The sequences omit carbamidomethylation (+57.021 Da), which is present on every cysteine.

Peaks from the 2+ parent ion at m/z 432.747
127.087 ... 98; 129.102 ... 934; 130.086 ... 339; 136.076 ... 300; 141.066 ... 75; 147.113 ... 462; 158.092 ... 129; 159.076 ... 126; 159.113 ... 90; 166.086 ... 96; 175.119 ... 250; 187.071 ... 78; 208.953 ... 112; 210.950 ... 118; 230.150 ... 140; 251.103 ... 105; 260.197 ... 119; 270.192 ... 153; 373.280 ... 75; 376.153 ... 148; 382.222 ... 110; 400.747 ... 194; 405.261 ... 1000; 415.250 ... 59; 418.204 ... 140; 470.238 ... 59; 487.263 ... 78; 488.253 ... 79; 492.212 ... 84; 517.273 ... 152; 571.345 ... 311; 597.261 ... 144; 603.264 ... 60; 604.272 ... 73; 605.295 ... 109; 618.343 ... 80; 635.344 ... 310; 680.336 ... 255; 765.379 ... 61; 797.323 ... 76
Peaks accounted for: 147.113 [y1 +K]; 260.197 [y2 +I]; 373.280 [y3 +L]; 635.344 [y5 +M[+15.9949]D]; 382.222 [y6++ +K]; 230.150 [b2 +TK]; 492.212 [b4 +M[+15.9949]D]; 605.295 [b5 +L]; 129.102 [y1-H2O]; 130.086 [y1-NH3]; 571.345 [y5-CH4SO]; 400.747 [p-CH4SO++]; 376.153 [internal-M[+15.9949]DL]
Ranked matches:
1. TKM[+15.9949]DLIK (0.99)
Modified residues: oxidation on M3 | Chemical formula: C37H69N9O12S | Backbone bonds with an ion: 5 of 6

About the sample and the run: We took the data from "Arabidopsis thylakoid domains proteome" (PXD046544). Biological source: Arabidopsis thaliana. Sample details: strain: Col-0; genotype: wild type; material: thylakoid stroma lamellae fraction. The digestion used trypsin. Instrument used: Q Exactive. Fragmentation used: HCD.